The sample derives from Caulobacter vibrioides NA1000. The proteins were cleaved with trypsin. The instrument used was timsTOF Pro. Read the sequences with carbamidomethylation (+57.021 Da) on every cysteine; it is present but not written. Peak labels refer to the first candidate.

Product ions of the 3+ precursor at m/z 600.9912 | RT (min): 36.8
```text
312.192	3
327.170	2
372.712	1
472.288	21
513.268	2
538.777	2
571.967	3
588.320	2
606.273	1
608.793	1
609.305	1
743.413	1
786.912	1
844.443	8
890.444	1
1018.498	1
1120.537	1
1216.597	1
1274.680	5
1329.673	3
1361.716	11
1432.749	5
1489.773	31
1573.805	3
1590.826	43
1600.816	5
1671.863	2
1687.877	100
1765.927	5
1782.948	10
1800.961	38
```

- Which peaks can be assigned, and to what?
  472.288 (y4) | 743.413 (y6) | 538.777 (y9^2) | 1274.680 (y11) | 1361.716 (y12) | 1432.749 (y13) | 1489.773 (y14) | 1590.826 (y15) | 1687.877 (y16) | 844.443 (y16^2) | 312.192 (b3) | 1329.673 (b13) | 1573.805 (y15-NH3) | 786.912 (y15-H2O^2) | 1800.961 (precursor) | 513.268 (internal PTGASV)

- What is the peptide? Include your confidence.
  LPTGASVVAFDRDPTVR, high, 99%

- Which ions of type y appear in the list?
  y4, y6, y9, y11, y12, y13, y14, y15 and y16.

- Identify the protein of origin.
  Ribosomal RNA small subunit methyltransferase H (rsmH, B8H0A2), residues 41 to 57.

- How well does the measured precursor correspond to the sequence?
  The theoretical m/z is 600.9916, which gives an error of -0.7 ppm.